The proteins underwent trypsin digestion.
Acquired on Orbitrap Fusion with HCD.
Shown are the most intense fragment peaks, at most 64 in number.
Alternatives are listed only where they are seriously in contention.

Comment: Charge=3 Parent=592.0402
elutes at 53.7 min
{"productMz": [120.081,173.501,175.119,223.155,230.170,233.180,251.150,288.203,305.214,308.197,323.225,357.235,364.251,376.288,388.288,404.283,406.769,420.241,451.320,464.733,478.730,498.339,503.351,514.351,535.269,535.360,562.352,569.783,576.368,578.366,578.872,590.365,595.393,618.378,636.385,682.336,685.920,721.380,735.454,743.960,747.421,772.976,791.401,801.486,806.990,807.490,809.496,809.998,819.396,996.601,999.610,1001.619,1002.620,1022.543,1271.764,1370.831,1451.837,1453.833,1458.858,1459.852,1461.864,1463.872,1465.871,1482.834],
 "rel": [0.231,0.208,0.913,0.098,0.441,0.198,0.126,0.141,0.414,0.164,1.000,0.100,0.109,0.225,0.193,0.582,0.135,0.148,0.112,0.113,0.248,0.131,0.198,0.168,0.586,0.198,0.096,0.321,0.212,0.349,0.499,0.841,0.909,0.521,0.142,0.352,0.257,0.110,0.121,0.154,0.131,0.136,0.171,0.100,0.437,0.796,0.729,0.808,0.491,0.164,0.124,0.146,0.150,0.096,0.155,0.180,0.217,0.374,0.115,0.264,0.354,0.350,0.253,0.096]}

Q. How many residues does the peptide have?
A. A total of 10 residues.

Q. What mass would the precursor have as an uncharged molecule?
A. Mass (neutral) 1773.099 Da, computed as (m/z − 1.00728) × 3.

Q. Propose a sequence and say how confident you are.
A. (tmtpro)-VVDEK(tmtpro)PPIIR - confident, 99%

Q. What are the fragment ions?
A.
m/z 175.12: y1
m/z 288.20: y2
m/z 305.21: intact tag
m/z 308.20: PPI internal
m/z 376.29: a1
m/z 404.28: b1
m/z 498.34: y4
m/z 503.35: b2
m/z 514.35: y6 2+
m/z 578.37: y5-NH3
m/z 578.87: y7 2+
m/z 590.37: b5 2+
m/z 595.39: y5
m/z 618.38: b3
m/z 636.39: y8 2+
m/z 685.92: y9 2+
m/z 743.96: b8 2+
m/z 747.42: b4
m/z 1271.76: y8
m/z 1370.83: y9